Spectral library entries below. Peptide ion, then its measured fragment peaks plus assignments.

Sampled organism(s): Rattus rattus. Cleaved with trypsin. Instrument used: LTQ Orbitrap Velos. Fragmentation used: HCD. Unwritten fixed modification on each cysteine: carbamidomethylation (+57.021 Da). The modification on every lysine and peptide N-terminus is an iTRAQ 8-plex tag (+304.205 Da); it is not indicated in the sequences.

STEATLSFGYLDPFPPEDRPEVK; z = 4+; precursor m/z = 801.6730
-----
136.076[40] Y immonium,
193.097[6],
201.184[11],
203.184[5],
217.134[12] internal-PF-CO,
219.194[13],
221.194[6],
245.128[8] internal-PF,
292.129[5] internal-SFG,
305.209[5] intact tag,
388.707[6],
397.712[5],
429.089[8],
445.120[38],
445.248[11],
451.315[12] y1,
457.589[29] y9 3+,
488.764[14],
497.770[7],
562.297[8],
599.815[13],
622.329[8] b3,
637.355[13] y8 2+,
685.881[96] y9 2+,
693.369[13] b4,
759.413[10] y10 2+,
769.856[6],
776.401[12] b5-H2O,
794.415[16] b5,
807.450[6],
807.942[100] y11 2+,
865.456[30] y12 2+,
889.492[7] b6-H2O,
907.501[16] b6,
921.999[11] y13 2+,
976.522[19] b7-H2O,
994.532[13] b7,
1032.042[7] y15 2+,
1123.594[5] b8-H2O,
1198.624[14] b9
-----
ID confidence: 0.99

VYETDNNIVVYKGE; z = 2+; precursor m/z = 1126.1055
-----
136.076[20] Y immonium,
139.087[12],
141.094[25],
143.100[28],
145.102[23],
147.109[20],
149.116[9],
159.104[9],
161.110[9],
163.111[8],
187.126[8],
201.184[54],
203.183[31],
205.190[17],
219.194[18],
221.194[9],
229.093[9],
230.077[6],
304.225[19],
305.209[23] intact tag,
342.177[6] internal-NNI,
376.283[23] a1,
404.277[100] b1,
428.139[5],
429.089[14],
444.586[7],
444.976[26],
445.120[62],
445.225[13],
452.278[8],
461.300[5],
539.346[9] a2,
567.341[22] b2,
570.775[6],
637.378[10] y3,
696.382[21] b3,
800.440[8] y4,
912.460[11] b5,
1026.501[6] b6,
1140.542[13] b7
-----
ID confidence: 0.99

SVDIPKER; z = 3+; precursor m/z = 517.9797
-----
110.072[13],
139.087[15],
141.094[30],
143.101[31],
145.103[25],
147.109[24],
157.098[11],
159.105[20],
161.111[30],
163.111[23],
165.118[13],
175.119[80] y1,
201.184[84],
203.184[43],
205.190[20],
219.195[32],
221.195[15],
284.180[12],
302.135[17],
304.163[11] y2,
305.210[32] intact tag,
374.232[31],
376.283[11],
392.242[36] b1,
404.279[48],
417.260[30] y4 2+,
418.294[35],
419.261[11],
444.600[43],
445.249[24],
445.298[14],
461.299[18],
473.301[14] b2-H2O,
473.802[36] y5 2+,
491.310[15] b2,
606.338[100] b3,
642.396[22],
816.487[14] b5,
833.514[54] y4,
946.597[21] y5
-----
ID confidence: 0.99

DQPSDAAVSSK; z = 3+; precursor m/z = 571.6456
-----
158.117[67],
175.119[12],
186.076[27],
188.128[25],
201.184[19],
203.184[11],
219.194[18],
282.108[17] internal-PSD-H2O,
288.203[44],
300.119[29] internal-PSD,
317.171[23],
329.171[15],
352.210[12],
371.153[11] internal-PSDA,
373.197[26],
374.226[18],
375.249[25],
377.192[20],
395.202[49],
415.202[13],
420.236[37] b1,
424.207[16],
445.120[32],
451.228[45],
451.315[29] y1,
504.292[13],
513.314[11],
538.347[36] y2,
548.295[100] b2,
560.318[11],
562.315[12],
625.380[75] y3,
691.412[66],
724.447[18] y4,
747.438[28],
769.445[12],
847.407[50] b5,
853.365[16],
918.445[38] b6,
989.480[45] b7
-----
ID confidence: 0.99